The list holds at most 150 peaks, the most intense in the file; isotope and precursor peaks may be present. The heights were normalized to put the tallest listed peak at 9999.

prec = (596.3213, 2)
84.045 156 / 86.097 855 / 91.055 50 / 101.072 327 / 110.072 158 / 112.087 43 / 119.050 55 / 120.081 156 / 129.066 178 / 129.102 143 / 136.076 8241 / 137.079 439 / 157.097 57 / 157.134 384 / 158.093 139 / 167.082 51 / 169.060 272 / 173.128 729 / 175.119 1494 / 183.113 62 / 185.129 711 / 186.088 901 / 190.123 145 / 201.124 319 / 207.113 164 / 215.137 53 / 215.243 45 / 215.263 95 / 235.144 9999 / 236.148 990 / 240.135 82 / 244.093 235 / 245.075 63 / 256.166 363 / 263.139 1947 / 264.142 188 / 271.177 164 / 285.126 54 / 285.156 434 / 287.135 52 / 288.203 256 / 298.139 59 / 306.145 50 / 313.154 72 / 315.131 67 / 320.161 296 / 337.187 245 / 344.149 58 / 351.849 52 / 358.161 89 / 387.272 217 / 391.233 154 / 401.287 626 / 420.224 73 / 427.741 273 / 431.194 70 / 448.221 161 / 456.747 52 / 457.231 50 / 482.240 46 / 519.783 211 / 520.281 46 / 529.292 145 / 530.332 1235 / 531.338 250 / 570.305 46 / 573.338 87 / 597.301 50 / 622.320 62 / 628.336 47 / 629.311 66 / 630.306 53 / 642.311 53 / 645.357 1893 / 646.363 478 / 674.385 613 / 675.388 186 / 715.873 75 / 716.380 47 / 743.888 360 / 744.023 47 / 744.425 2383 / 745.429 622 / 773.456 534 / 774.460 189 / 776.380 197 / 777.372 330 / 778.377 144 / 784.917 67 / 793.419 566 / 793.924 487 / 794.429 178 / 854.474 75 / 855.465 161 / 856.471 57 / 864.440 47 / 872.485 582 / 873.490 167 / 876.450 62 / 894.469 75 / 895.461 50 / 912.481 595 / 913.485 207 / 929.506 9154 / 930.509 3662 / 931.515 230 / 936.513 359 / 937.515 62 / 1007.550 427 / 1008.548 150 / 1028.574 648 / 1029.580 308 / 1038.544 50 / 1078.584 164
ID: YVGQVDELLR
Confidence in the match: 0.99
Modifications: none; Calculated mass: 1190.6295 Da; Precursor mass error: -1.2 ppm; Source protein: Ribosome-recycling factor (frr, Q0RDQ6); Protein's organism: Frankia alni
Peak identities: 84.045 [immonium E-H2O], 86.097 [immonium L/I], 101.072 [immonium Q], 112.087 [immonium R-NH3], 129.102 [internal VG-CO], 136.076 [immonium Y], 137.079 [immonium Y isotope], 157.097 [internal VG], 158.093 [y1-NH3], 175.119 [y1], 186.088 [internal GQ], 235.144 [a2], 236.148 [a2 isotope], 245.075 [internal DE], 263.139 [b2], 264.142 [b2 isotope], 271.177 [y2-NH3], 285.156 [internal VGQ], 288.203 [y2], 320.161 [b3], 358.161 [internal DEL], 401.287 [y3], 420.224 [a4], 427.741 [y7-H2O++], 431.194 [b4-NH3], 448.221 [b4], 456.747 [y8-NH3++], 457.231 [internal VDEL], 530.332 [y4], 531.338 [y4 isotope], 628.336 [y5-NH3], 645.357 [y5], 646.363 [y5 isotope], 744.425 [y6], 745.429 [y6 isotope], 854.474 [y7-H2O], 855.465 [y7-NH3], 856.471 [y7-NH3 isotope], 872.485 [y7], 873.490 [y7 isotope], 912.481 [y8-NH3], 913.485 [y8-NH3 isotope], 929.506 [y8], 930.509 [y8 isotope], 931.515 [y8 2nd isotope], 1028.574 [y9], 1029.580 [y9 isotope]

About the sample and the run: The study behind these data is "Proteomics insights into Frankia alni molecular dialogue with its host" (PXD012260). Taxon: Frankia alni ACN14a. Sample details: strain: ACN14a. The digestion used trypsin. These spectra were measured on Q Exactive.